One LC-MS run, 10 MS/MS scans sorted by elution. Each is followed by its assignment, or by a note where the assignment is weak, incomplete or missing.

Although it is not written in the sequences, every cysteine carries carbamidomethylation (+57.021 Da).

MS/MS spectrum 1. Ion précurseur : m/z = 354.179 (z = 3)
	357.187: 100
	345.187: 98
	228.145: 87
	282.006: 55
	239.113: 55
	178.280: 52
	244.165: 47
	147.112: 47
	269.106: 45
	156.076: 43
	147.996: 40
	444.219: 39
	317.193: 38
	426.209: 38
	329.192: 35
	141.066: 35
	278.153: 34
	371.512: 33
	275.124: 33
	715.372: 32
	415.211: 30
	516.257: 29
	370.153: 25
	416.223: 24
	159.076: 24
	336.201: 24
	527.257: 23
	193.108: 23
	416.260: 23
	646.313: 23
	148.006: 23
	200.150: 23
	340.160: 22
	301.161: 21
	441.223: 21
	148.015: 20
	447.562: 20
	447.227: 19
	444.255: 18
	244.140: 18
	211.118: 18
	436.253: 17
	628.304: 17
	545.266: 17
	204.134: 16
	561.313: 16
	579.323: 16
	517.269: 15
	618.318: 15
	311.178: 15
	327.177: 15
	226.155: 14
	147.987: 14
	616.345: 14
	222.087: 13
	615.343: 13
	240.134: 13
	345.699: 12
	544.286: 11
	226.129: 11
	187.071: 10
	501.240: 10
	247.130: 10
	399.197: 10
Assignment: RAESTTHMK [secure, 99%]
Assigned peaks:
147.112: y(1)
278.153: y(2)
415.211: y(3)
516.257: y(4)
228.145: b(2)
357.187: b(3)
444.219: b(4)
545.266: b(5)
646.313: b(6)
211.118: b(2)-17
340.160: b(3)-17
426.209: b(4)-18
527.257: b(5)-18
628.304: b(6)-18
200.150: a(2)
329.192: a(3)
416.223: a(4)
517.269: a(5)
618.318: a(6)
370.153: int(THM)

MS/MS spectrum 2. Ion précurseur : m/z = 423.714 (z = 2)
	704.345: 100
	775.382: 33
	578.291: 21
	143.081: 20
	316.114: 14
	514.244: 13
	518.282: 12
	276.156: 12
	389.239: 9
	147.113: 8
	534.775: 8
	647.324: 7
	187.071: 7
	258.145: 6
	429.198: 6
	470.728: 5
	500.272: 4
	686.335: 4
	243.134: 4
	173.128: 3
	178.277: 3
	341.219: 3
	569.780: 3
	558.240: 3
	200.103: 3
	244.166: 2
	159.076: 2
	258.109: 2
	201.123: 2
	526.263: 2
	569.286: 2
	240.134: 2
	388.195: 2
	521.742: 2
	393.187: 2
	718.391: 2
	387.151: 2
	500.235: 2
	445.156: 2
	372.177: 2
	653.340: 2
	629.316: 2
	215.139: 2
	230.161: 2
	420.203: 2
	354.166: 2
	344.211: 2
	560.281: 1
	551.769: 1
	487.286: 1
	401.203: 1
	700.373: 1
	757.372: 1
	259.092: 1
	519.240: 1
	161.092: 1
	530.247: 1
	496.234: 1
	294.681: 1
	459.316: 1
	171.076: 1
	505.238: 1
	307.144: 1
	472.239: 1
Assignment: AAGEELEK [secure, 99%]
Assigned peaks:
147.113: y(1)
276.156: y(2)
389.239: y(3)
518.282: y(4)
647.324: y(5)
704.345: y(6)
775.382: y(7)
388.195: y(7)^2
143.081: b(2)
200.103: b(3)
258.145: y(2)-18
500.272: y(4)-18
629.316: y(5)-18
686.335: y(6)-18
757.372: y(7)-18
159.076: int(GE-28)
187.071: int(GE)
215.139: int(EL-28)
243.134: int(EL)
258.109: int(AGE)
259.092: int(EE)
316.114: int(GEE)
354.166: int(EEL-18)
372.177: int(EEL)
387.151: int(AGEE)
429.198: int(GEEL)

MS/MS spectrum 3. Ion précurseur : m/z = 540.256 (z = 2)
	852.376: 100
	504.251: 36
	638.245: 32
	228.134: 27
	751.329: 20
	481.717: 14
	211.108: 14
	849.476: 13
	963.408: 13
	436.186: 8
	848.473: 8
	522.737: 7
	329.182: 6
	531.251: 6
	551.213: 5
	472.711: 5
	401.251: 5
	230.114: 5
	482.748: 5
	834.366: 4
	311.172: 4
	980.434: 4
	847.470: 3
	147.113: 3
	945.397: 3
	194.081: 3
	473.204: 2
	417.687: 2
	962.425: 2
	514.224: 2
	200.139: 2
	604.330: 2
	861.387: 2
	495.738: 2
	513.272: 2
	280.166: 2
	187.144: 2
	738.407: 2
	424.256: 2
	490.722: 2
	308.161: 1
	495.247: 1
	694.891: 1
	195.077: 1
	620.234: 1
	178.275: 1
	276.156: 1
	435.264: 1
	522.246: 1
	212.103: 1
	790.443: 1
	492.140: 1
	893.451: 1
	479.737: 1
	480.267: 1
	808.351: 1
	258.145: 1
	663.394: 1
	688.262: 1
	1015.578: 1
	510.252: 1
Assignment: VQTISDCEK [secure, 99%]
Assigned peaks:
147.113: y(1)
276.156: y(2)
436.186: y(3)
551.213: y(4)
638.245: y(5)
751.329: y(6)
852.376: y(7)
980.434: y(8)
490.722: y(8)^2
228.134: b(2)
329.182: b(3)
258.145: y(2)-18
620.234: y(5)-18
834.366: y(7)-18
417.687: y(7)-18^2
962.425: y(8)-18
963.408: y(8)-17
481.717: y(8)-18^2
211.108: b(2)-17
311.172: b(3)-18
424.256: b(4)-18
200.139: a(2)
531.251: precursor-18^2
212.103: int(QT-18)
230.114: int(QT)
492.140: int(SDCE)

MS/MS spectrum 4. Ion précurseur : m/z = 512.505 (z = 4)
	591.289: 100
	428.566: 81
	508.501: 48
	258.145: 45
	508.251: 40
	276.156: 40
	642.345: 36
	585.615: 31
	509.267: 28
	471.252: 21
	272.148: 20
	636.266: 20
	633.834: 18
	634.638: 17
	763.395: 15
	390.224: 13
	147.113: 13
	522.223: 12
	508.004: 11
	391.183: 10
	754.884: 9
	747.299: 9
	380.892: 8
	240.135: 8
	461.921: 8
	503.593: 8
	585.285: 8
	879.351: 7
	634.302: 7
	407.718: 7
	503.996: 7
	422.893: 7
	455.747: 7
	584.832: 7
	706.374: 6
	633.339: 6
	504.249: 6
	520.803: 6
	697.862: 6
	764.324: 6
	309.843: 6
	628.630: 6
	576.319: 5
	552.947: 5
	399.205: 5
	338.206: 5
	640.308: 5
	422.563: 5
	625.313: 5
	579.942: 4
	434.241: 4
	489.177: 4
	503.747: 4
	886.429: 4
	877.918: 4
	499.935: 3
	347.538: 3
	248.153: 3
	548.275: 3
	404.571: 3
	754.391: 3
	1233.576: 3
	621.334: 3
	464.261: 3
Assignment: KDVMLQNGETPKDLSDEK [probable, 90%]
Assigned peaks:
147.113: y(1)
276.156: y(2)
391.183: y(3)
640.308: y(17)^3
508.251: b(9)^2
552.947: b(15)^3
634.302: b(17)^3
258.145: y(2)-18
877.918: b(16)-17^2
508.004: precursor-18^4

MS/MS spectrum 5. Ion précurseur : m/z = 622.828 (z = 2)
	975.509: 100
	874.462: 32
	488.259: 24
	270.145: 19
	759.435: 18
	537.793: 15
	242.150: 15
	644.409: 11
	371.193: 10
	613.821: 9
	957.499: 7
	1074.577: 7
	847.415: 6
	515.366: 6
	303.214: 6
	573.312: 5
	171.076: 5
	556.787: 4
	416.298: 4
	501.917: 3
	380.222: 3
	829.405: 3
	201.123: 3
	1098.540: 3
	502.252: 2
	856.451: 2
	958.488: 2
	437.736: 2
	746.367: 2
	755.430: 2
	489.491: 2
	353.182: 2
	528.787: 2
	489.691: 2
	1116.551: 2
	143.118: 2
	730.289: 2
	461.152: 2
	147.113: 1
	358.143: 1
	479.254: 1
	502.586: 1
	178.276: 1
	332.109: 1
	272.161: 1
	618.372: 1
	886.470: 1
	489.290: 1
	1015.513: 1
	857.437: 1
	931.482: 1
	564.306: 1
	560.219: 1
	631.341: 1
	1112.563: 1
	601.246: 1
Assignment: [Acetyl]-GAVTDDEVIRK [secure, 99%]
Assigned peaks:
147.113: y(1)
303.214: y(2)
416.298: y(3)
515.366: y(4)
644.409: y(5)
759.435: y(6)
380.222: y(6)^2
874.462: y(7)
437.736: y(7)^2
975.509: y(8)
488.259: y(8)^2
1074.577: y(9)
537.793: y(9)^2
573.312: y(10)^2
171.076: b(2)
270.145: b(3)
371.193: b(4)
601.246: b(6)
730.289: b(7)
1098.540: b(10)
856.451: y(7)-18
857.437: y(7)-17
957.499: y(8)-18
958.488: y(8)-17
479.254: y(8)-18^2
528.787: y(9)-18^2
564.306: y(10)-18^2
353.182: b(4)-18
242.150: a(3)
613.821: precursor-18^2
201.123: int(VT)
272.161: int(AVT)
332.109: int(TDD)
461.152: int(TDDE)

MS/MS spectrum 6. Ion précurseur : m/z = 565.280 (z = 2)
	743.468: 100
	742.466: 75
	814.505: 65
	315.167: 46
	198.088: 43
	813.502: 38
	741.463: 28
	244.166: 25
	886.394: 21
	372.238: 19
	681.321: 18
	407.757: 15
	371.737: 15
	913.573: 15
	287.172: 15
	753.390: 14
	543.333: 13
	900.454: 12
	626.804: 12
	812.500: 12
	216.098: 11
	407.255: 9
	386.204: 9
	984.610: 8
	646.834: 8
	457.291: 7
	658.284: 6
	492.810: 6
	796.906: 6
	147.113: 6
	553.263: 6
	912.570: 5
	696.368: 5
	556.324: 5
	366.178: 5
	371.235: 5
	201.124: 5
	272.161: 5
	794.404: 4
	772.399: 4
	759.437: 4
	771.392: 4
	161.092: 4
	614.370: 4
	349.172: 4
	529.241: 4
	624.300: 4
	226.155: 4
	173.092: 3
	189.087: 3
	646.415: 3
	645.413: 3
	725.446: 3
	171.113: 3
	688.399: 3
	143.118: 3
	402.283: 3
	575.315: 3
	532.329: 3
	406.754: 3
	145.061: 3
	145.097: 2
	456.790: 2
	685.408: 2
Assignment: DLEYHLDPK [probable, 90%]
Assigned peaks:
147.113: y(1)
244.166: y(2)
772.399: y(6)
658.284: b(5)
886.394: b(7)
226.155: y(2)-18
201.124: a(2)

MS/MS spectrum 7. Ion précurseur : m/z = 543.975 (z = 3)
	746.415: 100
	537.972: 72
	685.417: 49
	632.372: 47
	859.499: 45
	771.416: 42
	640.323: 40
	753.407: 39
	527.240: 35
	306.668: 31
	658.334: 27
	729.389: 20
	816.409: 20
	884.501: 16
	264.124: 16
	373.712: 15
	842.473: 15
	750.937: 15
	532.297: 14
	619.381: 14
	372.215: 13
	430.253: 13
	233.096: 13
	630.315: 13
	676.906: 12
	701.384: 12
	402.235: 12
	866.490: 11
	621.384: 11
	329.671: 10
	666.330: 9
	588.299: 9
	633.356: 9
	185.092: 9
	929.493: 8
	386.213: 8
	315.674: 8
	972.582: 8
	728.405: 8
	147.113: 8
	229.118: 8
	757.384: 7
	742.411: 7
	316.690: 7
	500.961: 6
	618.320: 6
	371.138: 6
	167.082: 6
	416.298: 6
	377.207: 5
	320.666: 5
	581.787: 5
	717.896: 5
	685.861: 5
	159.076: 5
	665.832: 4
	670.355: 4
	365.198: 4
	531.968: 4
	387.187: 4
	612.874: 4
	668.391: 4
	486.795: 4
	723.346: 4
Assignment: EMQRILLNSERLK [secure, 99%]
Assigned peaks:
147.113: y(1)
416.298: y(3)
632.372: y(5)
316.690: y(5)^2
746.415: y(6)
373.712: y(6)^2
859.499: y(7)
430.253: y(7)^2
972.582: y(8)
486.795: y(8)^2
621.384: y(10)^2
685.417: y(11)^2
750.937: y(12)^2
500.961: y(12)^3
658.334: b(5)
329.671: b(5)^2
771.416: b(6)
386.213: b(6)^2
884.501: b(7)
685.861: b(11)^2
742.411: b(12)^2
728.405: y(6)-18
729.389: y(6)-17
365.198: y(6)-17^2
842.473: y(7)-17
612.874: y(10)-17^2
676.906: y(11)-17^2
371.138: b(3)-18
527.240: b(4)-18
264.124: b(4)-18^2
640.323: b(5)-18
320.666: b(5)-18^2
753.407: b(6)-18
377.207: b(6)-18^2
866.490: b(7)-18
233.096: a(2)
537.972: precursor-18^3

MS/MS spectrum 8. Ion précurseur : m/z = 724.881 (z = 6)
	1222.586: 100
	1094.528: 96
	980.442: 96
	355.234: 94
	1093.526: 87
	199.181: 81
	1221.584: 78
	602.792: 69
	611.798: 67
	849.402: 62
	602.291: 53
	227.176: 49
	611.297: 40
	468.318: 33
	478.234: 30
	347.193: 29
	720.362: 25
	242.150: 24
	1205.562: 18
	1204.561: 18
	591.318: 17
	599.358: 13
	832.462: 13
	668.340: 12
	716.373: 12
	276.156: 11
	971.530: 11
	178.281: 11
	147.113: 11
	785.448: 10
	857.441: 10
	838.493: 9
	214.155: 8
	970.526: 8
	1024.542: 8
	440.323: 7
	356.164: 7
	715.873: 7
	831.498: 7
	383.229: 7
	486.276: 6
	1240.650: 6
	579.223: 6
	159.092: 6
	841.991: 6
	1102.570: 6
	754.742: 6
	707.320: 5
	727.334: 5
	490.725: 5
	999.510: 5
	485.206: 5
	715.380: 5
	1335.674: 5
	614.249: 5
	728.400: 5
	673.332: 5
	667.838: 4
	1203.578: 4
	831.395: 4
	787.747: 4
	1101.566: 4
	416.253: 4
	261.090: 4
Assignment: HHPNALNLQLRQLQPASELWSSDGAAGLVGSLQEVTIHEK [uncertain, 60%]
Assigned peaks:
147.113: y(1)
276.156: y(2)
1240.650: y(11)
999.510: y(20)^2
832.462: b(14)^2
1024.542: b(18)^2
159.092: immonium W
Looks chimeric with: LIQLMEEIMAEK (2+), giving b(2) 227.176, y(3) 347.193, b(3) 355.234, b(4) 468.318, y(4) 478.234, y(5) 591.318, b(5) 599.358, y(6) 720.362, b(6) 728.400, y(7) 849.402, b(7) 857.441, b(8) 970.526, y(8) 980.442, y(9) 1093.526, b(9) 1101.566, y(10) 1221.584

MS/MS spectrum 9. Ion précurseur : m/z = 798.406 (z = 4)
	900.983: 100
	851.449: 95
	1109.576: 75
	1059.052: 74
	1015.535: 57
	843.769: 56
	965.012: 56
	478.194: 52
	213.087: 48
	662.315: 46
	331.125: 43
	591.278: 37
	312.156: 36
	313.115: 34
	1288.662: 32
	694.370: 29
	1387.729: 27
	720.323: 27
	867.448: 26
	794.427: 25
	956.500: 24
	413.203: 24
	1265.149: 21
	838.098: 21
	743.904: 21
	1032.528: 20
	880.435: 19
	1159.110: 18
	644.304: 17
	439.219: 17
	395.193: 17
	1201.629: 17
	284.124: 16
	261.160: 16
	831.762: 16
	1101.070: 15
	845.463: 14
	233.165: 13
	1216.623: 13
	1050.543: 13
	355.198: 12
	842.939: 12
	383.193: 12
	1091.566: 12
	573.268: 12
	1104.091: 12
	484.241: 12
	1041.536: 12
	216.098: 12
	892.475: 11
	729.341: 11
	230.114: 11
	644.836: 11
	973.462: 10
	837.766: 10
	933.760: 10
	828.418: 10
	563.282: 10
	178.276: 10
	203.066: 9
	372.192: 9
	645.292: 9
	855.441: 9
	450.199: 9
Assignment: DSQFLAPDVTSTQVNTVVSGALDRLHYEK [secure, 99%]
Assigned peaks:
439.219: y(3)
845.463: y(6)
1201.629: y(10)
1288.662: y(11)
644.836: y(11)^2
1387.729: y(12)
694.370: y(12)^2
743.904: y(13)^2
794.427: y(14)^2
851.449: y(15)^2
900.983: y(16)^2
965.012: y(17)^2
1015.535: y(18)^2
1059.052: y(19)^2
1109.576: y(20)^2
1159.110: y(21)^2
1216.623: y(22)^2
1265.149: y(23)^2
843.769: y(23)^3
867.448: y(24)^3
203.066: b(2)
331.125: b(3)
478.194: b(4)
591.278: b(5)
662.315: b(6)
973.462: b(9)
842.939: y(15)-17^2
892.475: y(16)-17^2
956.500: y(17)-17^2
1050.543: y(19)-17^2
1101.070: y(20)-17^2
313.115: b(3)-18
573.268: b(5)-18
644.304: b(6)-18
645.292: b(6)-17
450.199: a(4)
563.282: a(5)
213.087: int(PD)
216.098: int(SQ)
230.114: int(TQ)
233.165: int(FL-28)
261.160: int(FL)
284.124: int(APD)
312.156: int(PDV)
383.193: int(APDV)
413.203: int(PDVT)

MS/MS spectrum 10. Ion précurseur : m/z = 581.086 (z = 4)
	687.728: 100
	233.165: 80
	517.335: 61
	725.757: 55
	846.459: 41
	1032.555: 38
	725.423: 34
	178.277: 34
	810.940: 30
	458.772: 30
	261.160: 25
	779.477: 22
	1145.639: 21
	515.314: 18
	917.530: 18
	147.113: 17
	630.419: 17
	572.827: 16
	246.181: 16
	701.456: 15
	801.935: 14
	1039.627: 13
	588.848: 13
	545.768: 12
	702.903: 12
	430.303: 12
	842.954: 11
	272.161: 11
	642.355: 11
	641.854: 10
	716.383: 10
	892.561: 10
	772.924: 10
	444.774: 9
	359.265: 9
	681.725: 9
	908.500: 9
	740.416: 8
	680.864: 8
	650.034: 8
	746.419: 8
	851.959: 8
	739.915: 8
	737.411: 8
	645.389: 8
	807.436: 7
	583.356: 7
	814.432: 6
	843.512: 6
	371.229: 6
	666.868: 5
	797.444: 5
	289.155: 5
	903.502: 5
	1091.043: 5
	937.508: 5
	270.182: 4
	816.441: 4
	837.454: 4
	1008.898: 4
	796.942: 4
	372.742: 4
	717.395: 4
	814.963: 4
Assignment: FLLERIAPVHIDSEAISALVK [secure, 99%]
Assigned peaks:
147.113: y(1)
246.181: y(2)
359.265: y(3)
430.303: y(4)
517.335: y(5)
630.419: y(6)
701.456: y(7)
917.530: y(9)
1032.555: y(10)
1145.639: y(11)
641.854: y(12)^2
739.915: y(14)^2
650.034: y(18)^3
687.728: y(19)^3
725.423: y(20)^3
261.160: b(2)
843.512: b(7)
1039.627: b(9)
588.848: b(10)^2
645.389: b(11)^2
702.903: b(12)^2
746.419: b(13)^2
810.940: b(14)^2
846.459: b(15)^2
642.355: b(5)-17
737.411: b(13)-18^2
801.935: b(14)-18^2
837.454: b(15)-18^2
937.508: b(17)-18^2
233.165: a(2)
272.161: int(AIS)
371.229: int(SALV)
725.757: y(20)^3+i
740.416: y(14)^2+i

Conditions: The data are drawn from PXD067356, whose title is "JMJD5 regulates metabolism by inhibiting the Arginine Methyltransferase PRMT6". Species in the dataset: Homo sapiens and Mus musculus. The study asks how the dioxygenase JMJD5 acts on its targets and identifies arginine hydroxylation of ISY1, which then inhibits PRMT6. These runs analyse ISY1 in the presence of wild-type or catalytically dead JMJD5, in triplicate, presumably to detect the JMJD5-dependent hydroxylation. PAC digest on HILIC beads (KingFisher) with trypsin; nanoLC on 25 cm Aurora C18 column, 70 min gradient; Orbitrap Fusion Lumos, DIA mode (45 windows). Sample conditions: genotype: JMJD5 catalytically dead mutant. Digestion enzyme: trypsin. Recorded with HCD fragmentation (instrument: Orbitrap Fusion Lumos).